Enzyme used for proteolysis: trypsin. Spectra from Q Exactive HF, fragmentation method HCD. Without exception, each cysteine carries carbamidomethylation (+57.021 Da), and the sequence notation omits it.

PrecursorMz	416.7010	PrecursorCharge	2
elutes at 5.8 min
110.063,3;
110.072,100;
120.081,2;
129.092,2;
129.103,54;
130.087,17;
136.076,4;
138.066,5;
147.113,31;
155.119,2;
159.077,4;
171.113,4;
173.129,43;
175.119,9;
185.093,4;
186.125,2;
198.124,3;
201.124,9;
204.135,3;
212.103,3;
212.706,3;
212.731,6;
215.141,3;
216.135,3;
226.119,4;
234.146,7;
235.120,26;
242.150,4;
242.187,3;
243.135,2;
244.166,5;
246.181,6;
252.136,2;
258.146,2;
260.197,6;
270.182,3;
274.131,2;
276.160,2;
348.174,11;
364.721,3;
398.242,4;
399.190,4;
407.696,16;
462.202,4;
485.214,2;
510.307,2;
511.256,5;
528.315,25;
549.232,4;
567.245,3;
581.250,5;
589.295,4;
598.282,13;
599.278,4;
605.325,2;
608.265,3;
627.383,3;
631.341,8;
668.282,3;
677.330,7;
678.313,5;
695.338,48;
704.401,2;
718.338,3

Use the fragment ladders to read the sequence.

The 2+ precursor at m/z 416.7010 corresponds to a neutral mass of 831.387 Da.

y fragments, read from the C-terminus, starting with one water and one proton (19.018):
y1 147.113: +128.095 = K
y2 234.146: +87.033 = S
y4 511.256: +277.110 = a gap, perhaps N + Y
y5 598.282: +87.026 = S
y6 695.338: +97.056 = P
Taking the last y ion from MH+ leaves 137.06 = H

b-ion ladder, read starting at the N-terminus, from a single proton (1.007):
b2 235.120: +234.113 = a gap, perhaps A + Y, or F + S, or H + P
b4 485.214: +250.094 = a gap, perhaps S + Y
Last b ion to MH+ minus water: 329.17 = a stretch that the mass alone does not identify

The complement of y 511.256 lies 163.07 from b 485.214: Y
The complement of y 234.146 lies 114.04 from b 485.214: N

Peptide match HPSYNSK; calc. mass 831.388 Da.

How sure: 0.99
Marked peaks:
ion	m/z
H immonium	110.07
y1-18	129.10
y1-17	130.09
Y immonium	136.08
y1	147.11
PS internal	185.09
y2-18	216.14
y2	234.15
b2	235.12
y6^2	348.17
precursor-18^2	407.70
PSYN internal	462.20
b4	485.21
y4	511.26
PSYNS internal	549.23
b5-18	581.25
y5	598.28
b6-18	668.28
y6-18	677.33
y6-17	678.31
y6	695.34